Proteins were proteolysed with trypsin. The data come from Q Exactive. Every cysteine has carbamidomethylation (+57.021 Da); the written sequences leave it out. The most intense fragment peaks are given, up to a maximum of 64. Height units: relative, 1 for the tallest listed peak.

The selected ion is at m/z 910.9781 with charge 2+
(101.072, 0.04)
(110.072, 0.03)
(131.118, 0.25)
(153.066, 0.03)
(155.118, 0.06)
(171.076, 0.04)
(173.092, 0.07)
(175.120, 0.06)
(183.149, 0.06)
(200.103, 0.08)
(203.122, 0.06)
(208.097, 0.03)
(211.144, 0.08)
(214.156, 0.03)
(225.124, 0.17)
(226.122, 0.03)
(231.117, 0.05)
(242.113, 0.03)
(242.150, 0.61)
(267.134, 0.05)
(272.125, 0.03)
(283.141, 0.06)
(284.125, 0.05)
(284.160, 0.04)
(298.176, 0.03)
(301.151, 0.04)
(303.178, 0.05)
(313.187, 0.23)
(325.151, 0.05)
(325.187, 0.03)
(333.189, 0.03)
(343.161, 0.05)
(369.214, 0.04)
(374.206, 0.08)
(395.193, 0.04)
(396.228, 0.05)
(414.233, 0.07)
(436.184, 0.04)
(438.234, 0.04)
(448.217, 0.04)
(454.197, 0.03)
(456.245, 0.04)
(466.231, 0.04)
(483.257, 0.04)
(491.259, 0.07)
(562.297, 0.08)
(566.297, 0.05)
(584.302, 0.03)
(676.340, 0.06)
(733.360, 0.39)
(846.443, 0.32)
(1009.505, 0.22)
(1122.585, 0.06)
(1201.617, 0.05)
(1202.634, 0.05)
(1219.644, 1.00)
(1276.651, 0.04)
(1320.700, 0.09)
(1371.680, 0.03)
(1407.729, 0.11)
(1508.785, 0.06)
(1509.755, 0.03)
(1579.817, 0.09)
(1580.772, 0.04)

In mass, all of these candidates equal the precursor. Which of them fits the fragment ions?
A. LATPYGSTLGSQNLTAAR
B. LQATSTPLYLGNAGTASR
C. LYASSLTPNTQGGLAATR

Candidate B. The matched b and y ions number 1 for A, 17 for B and 1 for C.

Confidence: 99%
Annotation: 175.12 -> y1; 333.19 -> y3; 491.26 -> y5; 562.30 -> y6; 676.34 -> y7; 733.36 -> y8; 846.44 -> y9; 1009.51 -> y10; 1122.59 -> y11; 1219.64 -> y12; 1320.70 -> y13; 1407.73 -> y14; 1508.79 -> y15; 1579.82 -> y16; 242.15 -> b2; 313.19 -> b3; 414.23 -> b4; 1201.62 -> y12-H2O; 1202.63 -> y12-NH3; 225.12 -> b2-NH3; 396.23 -> b4-H2O; 483.26 -> b5-H2O; 584.30 -> b6-H2O; 214.16 -> a2; 173.09 -> int. AT; 183.15 -> int. PL-CO; 200.10 -> int. QA; 211.14 -> int. PL; 283.14 -> int. QAT-H2O; 301.15 -> int. QAT; 374.21 -> int. PLY; 448.22 -> int. YLGN; 101.07 -> imm Q